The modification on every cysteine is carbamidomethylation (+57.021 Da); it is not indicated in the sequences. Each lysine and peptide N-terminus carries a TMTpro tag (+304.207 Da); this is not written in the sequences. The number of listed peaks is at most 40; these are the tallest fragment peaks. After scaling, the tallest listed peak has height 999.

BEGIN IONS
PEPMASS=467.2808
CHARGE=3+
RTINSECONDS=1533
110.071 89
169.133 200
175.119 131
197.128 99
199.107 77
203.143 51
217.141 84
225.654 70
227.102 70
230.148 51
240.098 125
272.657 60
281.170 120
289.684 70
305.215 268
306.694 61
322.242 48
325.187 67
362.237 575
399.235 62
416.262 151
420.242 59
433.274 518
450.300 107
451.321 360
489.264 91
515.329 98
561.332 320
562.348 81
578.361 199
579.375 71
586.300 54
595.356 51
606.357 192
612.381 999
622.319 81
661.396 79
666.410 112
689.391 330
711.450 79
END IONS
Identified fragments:
m/z 175.119: y1 +R
m/z 416.262: y4 +AGI
m/z 515.329: y5 +V
m/z 612.381: y6 +P
m/z 306.694: y6++
m/z 711.450: y7 +V
m/z 433.274: b1 +Q
m/z 561.332: b2 +Q
m/z 689.391: b3 +Q
m/z 399.235: y4-NH3
m/z 595.356: y6-NH3
m/z 661.396: a3
m/z 169.133: internal VP-CO
m/z 197.128: internal VP
m/z 325.187: internal QVP
m/z 305.215: whole tag
Candidate: QQQVPVAGIR (99%)
Mods: only the fixed ones
Precursor mass error: -4.4 ppm
Cleavages seen: 7 of 9
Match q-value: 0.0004
Protein: Mediator of RNA polymerase II transcription subunit 20 (MED20, Q9H944)
Taxon: Homo sapiens
Precursor neutral mass: 1398.821 Da
Stretches of unproven order: A7-I9

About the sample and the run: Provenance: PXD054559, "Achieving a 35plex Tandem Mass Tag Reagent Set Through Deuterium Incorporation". This sample is of Homo sapiens origin. Experimental condition: material: cells. The peptides come from proteins digested with trypsin. Fragmentation = HCD.